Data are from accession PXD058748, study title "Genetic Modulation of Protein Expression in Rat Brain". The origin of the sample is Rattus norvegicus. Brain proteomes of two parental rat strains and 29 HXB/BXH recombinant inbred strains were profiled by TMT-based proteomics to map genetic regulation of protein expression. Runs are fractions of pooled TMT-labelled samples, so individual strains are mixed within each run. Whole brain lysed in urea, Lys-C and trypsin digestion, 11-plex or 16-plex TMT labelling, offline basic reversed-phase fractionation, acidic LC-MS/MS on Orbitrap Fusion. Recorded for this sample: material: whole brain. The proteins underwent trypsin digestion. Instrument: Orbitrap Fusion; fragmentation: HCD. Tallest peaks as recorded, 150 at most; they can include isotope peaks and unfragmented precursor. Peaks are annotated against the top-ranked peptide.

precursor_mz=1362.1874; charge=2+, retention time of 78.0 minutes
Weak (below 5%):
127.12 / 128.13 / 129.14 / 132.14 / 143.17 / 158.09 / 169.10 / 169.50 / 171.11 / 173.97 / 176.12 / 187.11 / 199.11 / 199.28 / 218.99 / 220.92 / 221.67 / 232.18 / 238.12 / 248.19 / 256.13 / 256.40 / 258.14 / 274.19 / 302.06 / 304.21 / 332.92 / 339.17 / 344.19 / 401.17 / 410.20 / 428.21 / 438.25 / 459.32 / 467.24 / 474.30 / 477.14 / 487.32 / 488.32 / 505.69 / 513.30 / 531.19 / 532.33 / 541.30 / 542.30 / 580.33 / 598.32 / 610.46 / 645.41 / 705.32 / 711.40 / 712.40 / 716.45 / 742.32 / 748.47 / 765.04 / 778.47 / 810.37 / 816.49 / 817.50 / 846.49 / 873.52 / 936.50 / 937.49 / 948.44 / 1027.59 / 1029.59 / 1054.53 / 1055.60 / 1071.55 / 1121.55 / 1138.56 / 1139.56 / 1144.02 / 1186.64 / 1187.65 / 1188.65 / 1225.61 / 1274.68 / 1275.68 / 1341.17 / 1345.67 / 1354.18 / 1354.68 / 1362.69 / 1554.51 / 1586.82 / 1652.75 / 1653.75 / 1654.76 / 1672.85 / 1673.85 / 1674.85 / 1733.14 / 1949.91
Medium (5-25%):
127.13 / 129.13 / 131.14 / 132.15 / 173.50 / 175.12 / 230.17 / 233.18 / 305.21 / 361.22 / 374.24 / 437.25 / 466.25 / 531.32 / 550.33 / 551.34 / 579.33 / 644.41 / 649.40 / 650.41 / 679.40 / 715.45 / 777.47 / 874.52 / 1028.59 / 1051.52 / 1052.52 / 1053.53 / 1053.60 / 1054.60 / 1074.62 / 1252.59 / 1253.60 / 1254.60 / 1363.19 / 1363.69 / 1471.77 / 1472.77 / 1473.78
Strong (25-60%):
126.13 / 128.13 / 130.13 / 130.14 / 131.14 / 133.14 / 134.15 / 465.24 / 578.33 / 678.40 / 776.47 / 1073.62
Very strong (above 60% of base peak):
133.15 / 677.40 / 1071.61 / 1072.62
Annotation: 175.12 y(1) +R | 274.19 y(2) +V | 361.22 y(3) +S | 474.30 y(4) +I | 531.32 y(5) +G | 644.41 y(6) +L | 715.45 y(7) +A | 816.49 y(8) +T | 873.52 y(9) +G | 1071.61 y(11) +PT | 1186.64 y(12) +D | 1471.77 y(15) +PTS | 1672.85 y(17) +SN | 465.24 b(1) +[TMTpro]-C[Carbamidomethyl] | 578.33 b(2) +L | 677.40 b(3) +V | 776.47 b(4) +V | 936.50 b(5) +C[Carbamidomethyl] | 1051.52 b(6) +D | 1138.56 b(7) +S | 1252.59 b(8) +N | 1652.75 b(12) | 158.09 y(1)-NH3 | 344.19 y(3)-NH3 | 1053.60 y(11)-H2O | 1121.55 y(22)-NH3++ | 437.25 a(1) | 550.33 a(2) | 649.40 a(3) | 748.47 a(4) | 169.10 int SV-H2O | 171.11 int LG | 187.11 int SV | 199.11 int PT | 238.12 int PTG-H2O | 256.13 int PTG | 258.14 int GIS | 401.17 int PTSD | 428.21 int PTGTA | 477.14 int C[Carbamidomethyl]DSN | 541.30 int PTGTAL | 305.21 intact tag | 126.13 tag reporter | 127.12 tag reporter | 127.13 tag reporter | 128.13 tag reporter | 128.13 tag reporter | 129.13 tag reporter | 129.14 tag reporter | 130.13 tag reporter | 130.14 tag reporter | 131.14 tag reporter | 131.14 tag reporter | 132.14 tag reporter | 132.15 tag reporter | 133.14 tag reporter | 133.15 tag reporter | 134.15 tag reporter | 176.12 y(1) 13C | 438.25 a(1) 13C | 466.25 b(1) 13C | 532.33 y(5) 13C | 551.34 a(2) 13C | 579.33 b(2) 13C | 580.33 b(2) 13C2 | 645.41 y(6) 13C | 650.41 a(3) 13C | 678.40 b(3) 13C | 716.45 y(7) 13C | 777.47 b(4) 13C | 778.47 b(4) 13C2 | 817.50 y(8) 13C | 937.49 b(5) 13C | 1072.62 y(11) 13C | 1073.62 y(11) 13C2 | 1074.62 y(11) 13C3 | 1139.56 b(7) 13C | 1187.65 y(12) 13C | 1188.65 y(12) 13C2 | 1253.60 b(8) 13C | 1254.60 b(8) 13C2 | 1472.77 y(15) 13C | 1473.78 y(15) 13C2 | 1653.75 b(12) 13C | 1654.76 b(12) 13C2 | 1673.85 y(17) 13C | 1674.85 y(17) 13C2
Peptide call: [TMTpro]-C[Carbamidomethyl]LVVC[Carbamidomethyl]DSNPTSDPTGTALGISVR [99%]
Monoisotopic mass: 2722.3591 Da
Intensity explained: 85%
Bond coverage: 19 of 22
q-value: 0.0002
Protein: Cerebellin-1 (Cbln1, P63182)
Location: 34-56
Taxon: Rattus norvegicus
Precursor neutral mass: 2722.360 Da
Order taken from the database: P9-S11, P13-T14